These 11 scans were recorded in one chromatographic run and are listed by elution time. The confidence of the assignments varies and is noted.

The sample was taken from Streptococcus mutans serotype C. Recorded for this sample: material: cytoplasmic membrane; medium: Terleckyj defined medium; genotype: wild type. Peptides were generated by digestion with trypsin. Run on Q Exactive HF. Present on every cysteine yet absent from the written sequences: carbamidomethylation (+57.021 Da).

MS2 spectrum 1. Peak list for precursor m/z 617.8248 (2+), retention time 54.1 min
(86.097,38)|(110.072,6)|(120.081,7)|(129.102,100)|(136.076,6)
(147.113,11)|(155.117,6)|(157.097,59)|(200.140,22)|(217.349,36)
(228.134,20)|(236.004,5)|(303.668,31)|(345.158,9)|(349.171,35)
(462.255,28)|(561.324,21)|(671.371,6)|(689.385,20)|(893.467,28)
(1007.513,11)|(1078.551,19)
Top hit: GVANGFQVLSDK
Estimated confidence: firm
Modifications: none
Molecular formula: C54H87N15O18
Matched intensity: 81%
Backbone bonds with an ion: 8 of 11
Fragment annotation: 86.097 [L/I immonium]; 120.081 [F immonium]; 129.102 [a2]; 147.113 [y1]; 157.097 [b2]; 200.140 [a3]; 228.134 [b3]; 349.171 [y3]; 462.255 [y4]; 561.324 [y5]; 671.371 [y6-H2O]; 689.385 [y6]; 893.467 [y8]; 1007.513 [y9]; 1078.551 [y10]

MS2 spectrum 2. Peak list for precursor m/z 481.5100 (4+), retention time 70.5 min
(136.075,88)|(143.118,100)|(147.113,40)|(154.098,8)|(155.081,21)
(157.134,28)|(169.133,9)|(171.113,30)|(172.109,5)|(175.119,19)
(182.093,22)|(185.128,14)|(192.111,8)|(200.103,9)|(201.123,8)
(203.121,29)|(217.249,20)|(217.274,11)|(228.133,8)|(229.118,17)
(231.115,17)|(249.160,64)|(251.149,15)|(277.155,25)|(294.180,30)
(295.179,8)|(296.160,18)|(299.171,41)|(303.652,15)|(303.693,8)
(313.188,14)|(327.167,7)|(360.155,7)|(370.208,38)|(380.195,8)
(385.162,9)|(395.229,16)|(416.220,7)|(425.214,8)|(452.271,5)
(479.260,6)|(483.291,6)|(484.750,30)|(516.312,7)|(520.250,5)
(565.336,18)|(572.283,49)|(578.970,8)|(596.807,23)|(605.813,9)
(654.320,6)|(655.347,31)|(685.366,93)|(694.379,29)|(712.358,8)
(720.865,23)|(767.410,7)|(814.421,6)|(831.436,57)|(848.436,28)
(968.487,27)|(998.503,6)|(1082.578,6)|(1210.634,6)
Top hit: AVQAIMVELHHEGLTFK
Estimated confidence: firm
Modifications: none
Molecular formula: C87H139N23O24S
Matched intensity: 58%
Backbone bonds with an ion: 13 of 16
Protein match: Probable tRNA sulfurtransferase (thiI, Q8DUR1)
Location: 91-107
Fragment annotation: 143.118 [a2]; 147.113 [y1]; 157.134 [int(AI-CO)]; 171.113 [b2]; 172.109 [int(QA-CO)]; 185.128 [int(AI)]; 200.103 [int(QA)]; 201.123 [int(VE-CO)]; 203.121 [int(MV-CO)]; 228.133 [int(VQ)]; 229.118 [int(VE)]; 231.115 [int(MV)]; 251.149 [int(LH)]; 277.155 [y2-NH3]; 294.180 [y2]; 299.171 [b3]; 313.188 [int(QAI)]; 360.155 [int(MVE)]; 370.208 [b4]; 380.195 [int(ELH)]; 395.229 [y3]; 416.220 [y7^2]; 479.260 [int(VELH)]; 483.291 [b5]; 484.750 [y8^2]; 565.336 [y5]; 596.807 [y10-H2O^2]; 605.813 [y10^2]; 655.347 [y11^2]; 694.379 [y6]; 712.358 [y12-NH3^2]; 720.865 [y12^2]; 831.436 [y7]; 968.487 [y8]; 1210.634 [y10]

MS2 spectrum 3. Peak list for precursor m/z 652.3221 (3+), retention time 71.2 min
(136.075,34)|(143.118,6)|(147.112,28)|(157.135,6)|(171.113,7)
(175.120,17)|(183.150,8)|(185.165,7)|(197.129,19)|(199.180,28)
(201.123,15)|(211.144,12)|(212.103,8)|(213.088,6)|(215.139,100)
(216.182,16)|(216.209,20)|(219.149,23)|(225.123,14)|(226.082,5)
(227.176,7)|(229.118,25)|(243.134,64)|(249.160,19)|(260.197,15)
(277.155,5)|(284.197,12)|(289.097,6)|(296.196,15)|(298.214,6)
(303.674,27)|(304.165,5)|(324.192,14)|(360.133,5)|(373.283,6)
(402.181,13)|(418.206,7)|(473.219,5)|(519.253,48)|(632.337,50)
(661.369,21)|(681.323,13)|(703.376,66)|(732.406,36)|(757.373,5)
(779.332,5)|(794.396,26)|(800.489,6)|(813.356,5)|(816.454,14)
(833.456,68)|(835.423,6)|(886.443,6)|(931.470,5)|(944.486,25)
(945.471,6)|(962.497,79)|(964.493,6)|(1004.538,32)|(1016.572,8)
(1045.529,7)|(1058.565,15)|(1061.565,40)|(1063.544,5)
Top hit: LYQTFQENDLALTNER
Estimated confidence: firm
Modifications: none
Molecular formula: C85H131N23O30
Matched intensity: 22%
Backbone bonds with an ion: 9 of 15
Protein match: NAD(P)H-dependent oxidoreductase (IGS65_000725, A0AAX1K3V7)
Location: 120-135
Fragment annotation: 136.075 [Y immonium]; 175.120 [y1]; 249.160 [a2]; 277.155 [b2]; 298.214 [int(LAL)]; 304.165 [y2]; 418.206 [y3]; 519.253 [y4]; 632.337 [y5]; 703.376 [y6]; 816.454 [y7]; 1045.529 [y9]
Likely interfering peptide: ELVETACQLLK (2+, m/z 652.35): 147.112 [y1]; 243.134 [b2]; 260.197 [y2]; 373.283 [y3]; 661.369 [y5]; 732.406 [y6]; 833.456 [y7]; 962.497 [y8]; 1061.565 [y9]

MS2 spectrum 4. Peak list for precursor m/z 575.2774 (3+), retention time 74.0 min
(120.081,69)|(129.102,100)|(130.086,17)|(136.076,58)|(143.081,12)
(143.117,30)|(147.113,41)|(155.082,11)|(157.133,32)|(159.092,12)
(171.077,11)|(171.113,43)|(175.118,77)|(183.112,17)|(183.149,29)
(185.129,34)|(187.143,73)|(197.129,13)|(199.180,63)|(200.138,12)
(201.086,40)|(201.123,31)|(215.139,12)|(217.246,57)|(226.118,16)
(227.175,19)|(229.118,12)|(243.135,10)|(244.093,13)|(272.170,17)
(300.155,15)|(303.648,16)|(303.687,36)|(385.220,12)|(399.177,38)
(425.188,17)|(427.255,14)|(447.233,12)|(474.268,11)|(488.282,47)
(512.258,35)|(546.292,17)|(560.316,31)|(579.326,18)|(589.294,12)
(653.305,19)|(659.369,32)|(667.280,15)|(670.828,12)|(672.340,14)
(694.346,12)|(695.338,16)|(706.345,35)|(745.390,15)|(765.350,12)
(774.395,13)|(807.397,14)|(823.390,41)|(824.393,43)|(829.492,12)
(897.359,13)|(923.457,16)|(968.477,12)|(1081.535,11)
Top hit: LIEAVAETDEDLM(ox)MK
Estimated confidence: tentative
Competing matches: LIEAVAETDEDLMM(ox)K - tentative
Protein match: Elongation factor G (fusA, Q8DVV4)
Location: 214-228
Fragment annotation (best match): 129.102 [y1-H2O]; 130.086 [y1-NH3]; 147.113 [y1]; 199.180 [a2]; 227.175 [b2]; 425.188 [y3]; 427.255 [b4]; 653.305 [y5]; 897.359 [y7]
Likely interfering peptide: VREM(ox)TLNDGHTFVALDQVEDEFKR (5+, m/z 573.88): 175.118 [y1]; 385.220 [b3]; 579.326 [y4]; 694.346 [y5]; 823.390 [y6]

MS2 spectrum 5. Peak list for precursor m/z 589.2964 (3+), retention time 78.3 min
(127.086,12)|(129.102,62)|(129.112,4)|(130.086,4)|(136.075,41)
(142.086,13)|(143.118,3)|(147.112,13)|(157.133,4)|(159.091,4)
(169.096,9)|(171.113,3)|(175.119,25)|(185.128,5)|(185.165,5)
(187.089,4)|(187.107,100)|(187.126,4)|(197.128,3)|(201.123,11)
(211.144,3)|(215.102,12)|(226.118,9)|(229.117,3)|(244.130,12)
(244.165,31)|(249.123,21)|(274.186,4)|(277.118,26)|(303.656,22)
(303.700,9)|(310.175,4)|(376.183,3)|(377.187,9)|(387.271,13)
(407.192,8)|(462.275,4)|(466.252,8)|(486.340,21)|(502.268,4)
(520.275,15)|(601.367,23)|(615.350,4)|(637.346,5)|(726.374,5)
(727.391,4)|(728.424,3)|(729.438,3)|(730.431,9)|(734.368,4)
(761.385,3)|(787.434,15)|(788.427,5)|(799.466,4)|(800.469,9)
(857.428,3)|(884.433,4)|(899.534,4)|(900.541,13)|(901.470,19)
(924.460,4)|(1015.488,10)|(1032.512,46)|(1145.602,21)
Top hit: DVYDKIMNGEDVIVR
Estimated confidence: firm
Modifications: none
Molecular formula: C76H124N20O26S
Matched intensity: 51%
Backbone bonds with an ion: 11 of 14
Protein match: Formate acetyltransferase (pfl, Q59934)
Location: 720-734
Fragment annotation: 129.112 [R immonium]; 136.075 [Y immonium]; 175.119 [y1]; 187.107 [a2]; 215.102 [b2]; 244.130 [int(DK)]; 274.186 [y2]; 387.271 [y3]; 407.192 [int(YDK)]; 486.340 [y4]; 520.275 [int(YDKI)]; 601.367 [y5]; 637.346 [y11^2]; 734.368 [b6]; 787.434 [y7]; 901.470 [y8]; 1015.488 [y9-NH3]; 1032.512 [y9]; 1145.602 [y10]

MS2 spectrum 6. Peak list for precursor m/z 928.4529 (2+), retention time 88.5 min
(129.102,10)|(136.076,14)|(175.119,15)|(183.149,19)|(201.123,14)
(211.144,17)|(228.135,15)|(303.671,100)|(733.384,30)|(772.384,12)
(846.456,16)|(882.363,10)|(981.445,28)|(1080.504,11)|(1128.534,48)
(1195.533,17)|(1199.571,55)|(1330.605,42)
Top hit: DISPLMANGNAYSYAIR
Estimated confidence: good
Modifications: none
Molecular formula: C81H126N22O26S
Matched intensity: 50%
Backbone bonds with an ion: 5 of 16
Protein match: Adenine phosphoribosyltransferase (apt, Q8DT95)
Location: 22-38
Fragment annotation: 136.076 [Y immonium]; 175.119 [y1]; 183.149 [int(PL-CO)]; 201.123 [a2]; 211.144 [int(PL)]; 772.384 [y6]; 1128.534 [y10]; 1199.571 [y11]; 1330.605 [y12]

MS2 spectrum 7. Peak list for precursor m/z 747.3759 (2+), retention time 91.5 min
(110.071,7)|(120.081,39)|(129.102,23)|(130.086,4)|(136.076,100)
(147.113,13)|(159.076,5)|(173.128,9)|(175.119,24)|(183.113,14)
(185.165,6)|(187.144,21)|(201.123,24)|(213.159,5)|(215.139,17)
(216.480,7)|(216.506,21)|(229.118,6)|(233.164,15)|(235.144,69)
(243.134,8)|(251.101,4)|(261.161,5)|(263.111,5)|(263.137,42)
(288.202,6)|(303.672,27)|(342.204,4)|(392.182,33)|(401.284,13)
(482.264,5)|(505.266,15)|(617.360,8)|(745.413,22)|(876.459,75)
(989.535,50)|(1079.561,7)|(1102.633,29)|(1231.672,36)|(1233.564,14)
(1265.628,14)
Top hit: EVADSSDIIFELR
Estimated confidence: good
Modifications: none
Molecular formula: C65H104N16O24
Matched intensity: 14%
Backbone bonds with an ion: 4 of 12
Protein match: ABC transporter ATP-binding protein (IGS65_002780, A0AAX1K4P6)
Location: 199-211
Fragment annotation: 120.081 [F immonium]; 175.119 [y1]; 201.123 [a2]; 229.118 [b2]; 288.202 [y2]; 1079.561 [y9]; 1265.628 [y11]
Likely interfering peptide: YVELIMQTDIIR (2+, m/z 747.41): 263.137 [b2]; 392.182 [b3]; 401.284 [y3]; 505.266 [b4]; 617.360 [y5]; 745.413 [y6]; 876.459 [y7]; 989.535 [y8]; 1102.633 [y9]; 1231.672 [y10]

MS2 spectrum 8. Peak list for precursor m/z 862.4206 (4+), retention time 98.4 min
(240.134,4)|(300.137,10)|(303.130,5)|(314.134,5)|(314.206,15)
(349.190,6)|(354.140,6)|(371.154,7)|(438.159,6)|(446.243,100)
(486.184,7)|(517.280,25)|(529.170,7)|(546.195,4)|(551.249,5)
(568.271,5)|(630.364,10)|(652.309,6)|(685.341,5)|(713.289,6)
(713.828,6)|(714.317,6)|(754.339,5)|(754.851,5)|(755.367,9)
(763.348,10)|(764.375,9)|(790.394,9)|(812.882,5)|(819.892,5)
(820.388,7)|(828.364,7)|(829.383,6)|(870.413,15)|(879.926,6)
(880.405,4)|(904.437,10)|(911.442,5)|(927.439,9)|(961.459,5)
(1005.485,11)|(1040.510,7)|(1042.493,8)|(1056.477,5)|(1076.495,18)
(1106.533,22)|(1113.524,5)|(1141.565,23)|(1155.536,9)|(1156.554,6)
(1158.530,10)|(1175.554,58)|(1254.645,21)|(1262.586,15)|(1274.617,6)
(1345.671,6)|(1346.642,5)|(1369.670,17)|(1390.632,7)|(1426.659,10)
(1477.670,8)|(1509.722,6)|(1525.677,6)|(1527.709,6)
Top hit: (pyro)-QNQLNAIAKGDEVVTIGGM(ox)YAVVDEVDNDNKK
Estimated confidence: good
Modifications: cyclisation to pyroglutamate on the N-terminus and oxidation on M19
Molecular formula: C146H236N40O54S
Matched intensity: 19%
Backbone bonds with an ion: 8 of 31
Protein match: Preprotein translocase subunit YajC (yajC, A0AAX1K299)
Location: 31-62
Fragment annotation: 354.140 [b3]; 652.309 [b6]; 754.851 [y13^2]; 961.459 [y8]; 1042.493 [b20-H2O^2]; 1076.495 [y9]; 1158.530 [y10-NH3]; 1175.554 [y10]; 1274.617 [y11]; 1345.671 [y12]

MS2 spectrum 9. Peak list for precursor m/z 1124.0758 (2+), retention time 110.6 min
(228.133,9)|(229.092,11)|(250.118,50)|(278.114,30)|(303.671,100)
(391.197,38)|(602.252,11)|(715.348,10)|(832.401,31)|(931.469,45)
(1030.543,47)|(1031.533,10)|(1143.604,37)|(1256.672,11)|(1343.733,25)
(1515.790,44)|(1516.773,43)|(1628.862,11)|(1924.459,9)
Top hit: NYLNNLGDSLLVVNDDEIVK
Estimated confidence: good
Modifications: none
Molecular formula: C98H159N25O35
Matched intensity: 70%
Backbone bonds with an ion: 9 of 19
Protein match: DAK2 domain-containing protein (IGS65_006665, A0AAX1K0X4)
Location: 268-287
Fragment annotation: 228.133 [int(LN)]; 229.092 [int(NN)]; 250.118 [a2]; 278.114 [b2]; 391.197 [b3]; 602.252 [b5-NH3]; 715.348 [b6-NH3]; 832.401 [y7]; 931.469 [y8]; 1030.543 [y9]; 1143.604 [y10]; 1343.733 [y12]; 1515.790 [y14]; 1628.862 [y15]

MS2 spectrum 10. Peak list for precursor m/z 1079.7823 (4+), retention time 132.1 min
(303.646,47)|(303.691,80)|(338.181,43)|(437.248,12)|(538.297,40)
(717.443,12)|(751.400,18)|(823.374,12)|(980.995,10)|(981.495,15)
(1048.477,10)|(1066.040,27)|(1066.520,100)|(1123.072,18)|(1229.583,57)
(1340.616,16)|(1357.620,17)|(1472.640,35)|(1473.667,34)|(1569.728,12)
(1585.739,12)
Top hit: MDYKDVATVIFSHPVIGSIGLSEEAALDQYGEENVTVYR
Estimated confidence: good
Modifications: none
Molecular formula: C192H295N47O64S
Matched intensity: 66%
Backbone bonds with an ion: 12 of 38
Protein match: Glutathione reductase (gorA, A0AAX1K4L9)
Location: 334-372
Fragment annotation: 338.181 [y2]; 437.248 [y3]; 538.297 [y4]; 751.400 [y6]; 823.374 [b7]; 980.995 [b18^2]; 981.495 [b18^2 M+1]; 1066.040 [b20^2]; 1066.520 [y9]; 1229.583 [y10]; 1340.616 [y11-NH3]; 1357.620 [y11]; 1472.640 [y12]; 1585.739 [y13]

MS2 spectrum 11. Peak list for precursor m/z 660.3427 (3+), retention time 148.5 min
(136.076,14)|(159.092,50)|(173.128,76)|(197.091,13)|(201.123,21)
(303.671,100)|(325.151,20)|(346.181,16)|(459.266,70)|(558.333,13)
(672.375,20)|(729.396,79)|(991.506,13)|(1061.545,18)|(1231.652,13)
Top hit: SLFDWVGLANFGNVLNGR
Estimated confidence: good
Modifications: none
Molecular formula: C91H135N25O25
Matched intensity: 70%
Backbone bonds with an ion: 8 of 17
Protein match: Maltose/maltodextrin transport system permease protein (IGS65_000890, A0AAX1K2T3)
Location: 193-210
Fragment annotation: 159.092 [W immonium]; 173.128 [a2]; 201.123 [b2]; 346.181 [y3]; 459.266 [y4]; 558.333 [y5]; 672.375 [y6]; 729.396 [y7]; 1061.545 [y10]; 1231.652 [y12]